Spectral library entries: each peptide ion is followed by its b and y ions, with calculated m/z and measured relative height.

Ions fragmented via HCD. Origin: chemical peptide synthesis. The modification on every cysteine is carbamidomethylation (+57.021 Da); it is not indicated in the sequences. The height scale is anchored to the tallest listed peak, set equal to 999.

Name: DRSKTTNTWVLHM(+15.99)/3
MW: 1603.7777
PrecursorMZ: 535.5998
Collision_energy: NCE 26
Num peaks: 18
166.05 999 y1
303.11 461 y2
345.18 154 b6++
416.20 307 y3
452.73 154 b8++
487.26 154 b4
509.24 154 y8++
515.26 692 y4
545.77 154 b9++
588.31 154 b5
595.30 307 b10++
651.84 307 b11++
689.36 154 b6
701.34 461 y5
720.37 845 b12++
802.39 230 y6
803.40 154 b7
916.43 77 y7

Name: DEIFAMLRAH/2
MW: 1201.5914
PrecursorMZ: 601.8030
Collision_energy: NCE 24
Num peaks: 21
156.08 320 y1
227.11 90 y2
245.08 959 b2
349.69 10 y6++
358.16 669 b3
383.21 190 y3
423.23 380 y7++
479.77 500 y8++
488.75 10 b8++
496.30 260 y4
505.23 160 b4
544.29 100 y9++
576.27 160 b5
627.34 480 y5
698.38 789 y6
707.31 70 b6
820.39 20 b7
845.45 999 y7
958.53 110 y8
976.49 80 b8
1047.53 190 b9

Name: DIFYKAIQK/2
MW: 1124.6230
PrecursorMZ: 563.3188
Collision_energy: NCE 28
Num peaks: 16
147.11 260 y1
229.12 430 b2
275.17 90 y2
375.73 50 y6++
376.19 210 b3
388.26 70 y3
449.26 999 y7++
459.29 160 y4
505.81 210 y8++
539.25 40 b4
587.39 340 y5
738.38 140 b6
750.45 589 y6
851.47 140 b7
897.52 919 y7
979.52 90 b8

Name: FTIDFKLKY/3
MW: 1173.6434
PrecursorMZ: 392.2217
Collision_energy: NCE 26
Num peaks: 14
182.08 280 y1
249.12 320 b2
310.18 130 y2
349.72 989 y5++
407.23 180 y6++
423.26 240 y3
463.77 669 y7++
477.23 160 b4
497.29 20 b8++
514.29 799 y8++
551.36 190 y4
698.42 240 y5
813.45 999 y6
926.53 30 y7